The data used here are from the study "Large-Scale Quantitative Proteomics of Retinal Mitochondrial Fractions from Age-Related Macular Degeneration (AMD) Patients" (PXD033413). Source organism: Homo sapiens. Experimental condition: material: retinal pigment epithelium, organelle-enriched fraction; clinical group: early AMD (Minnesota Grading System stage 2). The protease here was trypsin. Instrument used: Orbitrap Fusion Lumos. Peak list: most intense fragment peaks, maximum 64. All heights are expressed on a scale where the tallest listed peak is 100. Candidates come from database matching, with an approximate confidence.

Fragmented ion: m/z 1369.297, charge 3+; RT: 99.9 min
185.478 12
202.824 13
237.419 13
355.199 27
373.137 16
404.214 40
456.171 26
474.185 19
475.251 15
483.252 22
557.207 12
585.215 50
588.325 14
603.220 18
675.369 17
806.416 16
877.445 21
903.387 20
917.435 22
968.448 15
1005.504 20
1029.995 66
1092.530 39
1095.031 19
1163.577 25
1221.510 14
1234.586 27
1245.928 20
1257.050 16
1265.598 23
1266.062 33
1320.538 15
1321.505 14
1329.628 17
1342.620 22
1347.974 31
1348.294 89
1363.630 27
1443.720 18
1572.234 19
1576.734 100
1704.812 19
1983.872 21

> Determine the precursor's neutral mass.
4104.869 Da, where the mass equals 3 times (m/z − 1.00728).

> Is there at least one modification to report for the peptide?
Yes, it bears acetylation on the N-terminus and oxidation on M8.

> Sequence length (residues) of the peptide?
It contains 38 residues.

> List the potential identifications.
[Acetyl]-SQDTEVDM[Oxidation]KEVELNELEPEKQPMNAASGAAMSLAGAEK 0.99

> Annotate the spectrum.
ion	m/z
y17	1576.734
y21^2	1029.995
b5-18	585.215
y4	404.214
y12	1092.530
parent-64^3	1347.974
int PEK	355.199
y14	1234.586
parent-17^3	1363.630
b4-18	456.171
y13	1163.577
b21^2	1265.598
y9	877.445
b15^2	903.387
y11	1005.504
b4	474.185
y18	1704.812
b5	603.220
y7	675.369
b3	373.137
b21-17^2	1257.050
y8	806.416
b11	1320.538
y5	475.251
b10	1221.510
y6	588.325

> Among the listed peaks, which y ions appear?
y4, y5, y6, y7, y8, y9, y11, y12, y13, y14, y17, y18 and y21.

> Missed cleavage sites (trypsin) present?
2, after K9 and K20.

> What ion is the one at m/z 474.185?
The peak at m/z 474.185 belongs to b4, i.e. the first 4 residues (SQDT), charge 1+.

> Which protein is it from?
Amino acid transporter heavy chain SLC3A2 (SLC3A2, P08195), residues 103 to 140.